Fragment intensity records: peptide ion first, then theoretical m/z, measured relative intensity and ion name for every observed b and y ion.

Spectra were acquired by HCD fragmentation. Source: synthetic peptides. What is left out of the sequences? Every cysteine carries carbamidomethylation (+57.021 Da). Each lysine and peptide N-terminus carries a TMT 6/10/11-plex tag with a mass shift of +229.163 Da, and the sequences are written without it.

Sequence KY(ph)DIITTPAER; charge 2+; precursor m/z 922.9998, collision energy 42
<peaks>
1670.88 <5> b10
1258.57 <2> y10
1171.65 <8> b5
1058.57 <15> b4
1015.54 <8> y9
945.48 <53> b3
900.51 <56> y8
830.46 <4> b2
687.38 <3> b7^2
674.35 <22> y6
636.85 <3> b6^2
587.43 <28> b1
586.33 <16> b5^2
573.30 <21> y5
472.25 <79> y4
375.20 <4> y3
304.16 <11> y2
175.12 <100> y1
</peaks>

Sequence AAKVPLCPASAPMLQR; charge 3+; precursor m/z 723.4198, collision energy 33
<peaks>
1439.75 <9> y13
1340.68 <65> y12
1243.63 <7> y11
1130.54 <35> y10
1038.71 <5> b6
997.57 <4> b15^2
970.51 <100> y9
934.53 <4> y15^2
873.46 <24> y8
828.57 <26> b4
802.42 <29> y7
762.95 <13> b11^2
729.50 <25> b3
727.43 <15> b10^2
715.39 <17> y6
683.92 <13> b9^2
648.40 <3> b8^2
644.35 <37> y5
599.87 <49> b7^2
565.78 <2> y10^2
547.30 <4> y4
519.86 <47> b6^2
463.32 <9> b5^2
414.79 <84> b4^2
372.24 <17> b2
365.25 <62> b3^2
303.18 <4> y2
301.21 <20> b1
175.12 <37> y1
</peaks>

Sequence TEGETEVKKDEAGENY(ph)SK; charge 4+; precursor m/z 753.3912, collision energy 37
<peaks>
1340.67 <4> y17^2
1206.52 <10> y8
1096.09 <4> b14^2
1077.48 <9> y7
1018.54 <6> y11^2
1006.44 <14> y6
967.54 <6> b11^2
903.02 <9> b10^2
894.12 <5> y17^3
876.41 <12> b6
851.10 <6> y16^3
850.09 <6> b16^3
839.91 <5> y10^2
820.38 <17> y4
789.08 <11> y14^3
769.08 <18> b15^3
747.37 <10> b5
731.06 <29> b14^3
712.38 <13> y12^3
706.34 <10> y3
688.05 <22> b13^3
679.36 <6> y11^3
669.04 <22> b12^3
666.87 <8> b8^2
646.32 <14> b4
645.36 <50> b11^3
602.35 <100> b10^3
564.00 <8> b9^3
463.31 <20> y2
460.26 <13> b2
410.69 <3> y4^2
376.28 <25> y1
331.22 <9> b1
</peaks>

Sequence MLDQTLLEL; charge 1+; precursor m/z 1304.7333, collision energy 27
<peaks>
1173.64 <100> b8
1044.60 <99> b7
944.53 <1> y8
931.51 <80> b6
818.43 <49> b5
717.38 <28> b4
589.32 <76> b3
474.29 <17> b2
361.21 <10> b1
</peaks>

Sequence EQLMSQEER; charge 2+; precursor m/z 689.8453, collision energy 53
<peaks>
1020.48 <1> y8
892.42 <1> y7
818.43 <3> b5
779.34 <2> y6
731.40 <10> b4
648.29 <3> y5
600.36 <35> b3
561.26 <1> y4
487.27 <97> b2
433.20 <3> y3
359.21 <80> b1
304.16 <43> y2
175.12 <100> y1
</peaks>

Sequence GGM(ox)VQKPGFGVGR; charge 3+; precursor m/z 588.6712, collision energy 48
<peaks>
1174.69 <3> y9
1046.63 <4> y8
718.38 <4> b5
689.37 <100> y7
637.38 <8> y10^2
592.32 <18> y6
590.32 <3> b4
587.85 <4> y9^2
538.32 <4> b6^2
535.30 <12> y5
523.82 <4> y8^2
491.25 <11> b3
388.23 <23> y4
344.21 <43> b2
331.21 <6> y3
287.19 <25> b1
232.14 <21> y2
175.12 <76> y1
</peaks>

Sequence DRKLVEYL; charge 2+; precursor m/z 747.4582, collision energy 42
<peaks>
1199.75 <5> b6
1149.72 <14> y7
993.62 <21> y6
971.64 <5> b4
681.91 <19> b7^2
600.38 <100> b6^2
575.36 <51> y7^2
535.86 <42> b5^2
501.30 <55> b2
486.32 <33> b4^2
345.20 <60> b1
295.17 <19> y2
132.10 <11> y1
</peaks>

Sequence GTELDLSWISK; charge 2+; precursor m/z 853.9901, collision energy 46
<peaks>
1131.59 <1> b8
962.59 <2> y6
945.51 <14> b7
858.48 <14> b6
849.50 <3> y5
762.47 <4> y4
745.39 <100> b5
630.37 <15> b4
576.39 <12> y3
517.28 <63> b3
463.31 <39> y2
388.24 <28> b2
376.28 <28> y1
287.19 <30> b1
</peaks>

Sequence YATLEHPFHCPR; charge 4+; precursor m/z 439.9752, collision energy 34
<peaks>
944.50 <6> b6
813.38 <100> y6
807.45 <29> b5
716.33 <24> y5
678.40 <16> b4
647.31 <3> y10^2
596.79 <6> y9^2
594.82 <5> b8^2
569.26 <37> y4
565.32 <69> b3
540.25 <7> y8^2
521.28 <16> b7^2
475.72 <13> y7^2
472.76 <23> b6^2
464.27 <70> b2
432.20 <47> y3
407.19 <46> y6^2
393.23 <58> b1
358.67 <9> y5^2
317.49 <4> y7^3
285.13 <24> y4^2
272.17 <38> y2
216.60 <4> y3^2
175.12 <29> y1
</peaks>

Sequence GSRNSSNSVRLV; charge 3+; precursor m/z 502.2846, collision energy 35
<peaks>
1019.51 <3> b8
975.52 <14> y9
861.48 <20> y8
818.43 <4> b6
774.45 <26> y7
687.41 <47> y6
573.37 <47> y5
559.79 <56> b9^2
530.32 <6> b3
510.26 <100> b8^2
486.34 <24> y4
466.74 <36> b7^2
431.24 <4> y8^2
409.72 <9> b6^2
387.27 <21> y3
374.22 <9> b2
366.20 <10> b5^2
322.69 <16> b4^2
287.19 <6> b1
265.67 <40> b3^2
231.17 <19> y2
118.09 <17> y1
</peaks>

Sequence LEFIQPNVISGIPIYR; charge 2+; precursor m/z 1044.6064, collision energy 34
<peaks>
1745.96 <3> y15
1616.92 <6> y14
1540.89 <5> b12
1469.85 <8> y13
1427.81 <4> b11
1370.79 <1> b10
1356.76 <18> y12
1283.76 <4> b9
1228.70 <59> y11
1170.67 <7> b8
1131.65 <4> y10
1071.60 <5> b7
1017.61 <4> y9
957.56 <1> b6
918.54 <11> y8
860.51 <95> b5
805.46 <16> y7
732.45 <68> b4
718.42 <7> y6
619.37 <85> b3
614.86 <2> y11^2
548.32 <52> y4
472.30 <100> b2
451.27 <2> y3
343.25 <63> b1
338.18 <9> y2
175.12 <33> y1
</peaks>

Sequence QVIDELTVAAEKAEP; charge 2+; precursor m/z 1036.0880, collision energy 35
<peaks>
1386.77 <24> y11
1198.69 <13> b9
1144.64 <18> y9
1127.65 <16> b8
1028.58 <20> b7
978.56 <100> b14^2
944.53 <33> y7
927.53 <33> b6
914.04 <38> b13^2
878.52 <49> b12^2
873.49 <22> y6
814.45 <32> b5
802.45 <15> y5
685.41 <67> b4
673.41 <18> y4
570.38 <35> b3
457.30 <78> b2
358.23 <71> b1
</peaks>

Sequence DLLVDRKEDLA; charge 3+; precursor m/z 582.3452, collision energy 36
<peaks>
804.47 <12> y5
785.46 <65> b5
700.92 <65> y10^2
670.43 <18> b4
644.38 <12> y9^2
571.37 <82> b3
480.79 <100> y6^2
471.28 <18> b6^2
458.28 <53> b2
345.20 <53> b1
203.14 <6> y2
</peaks>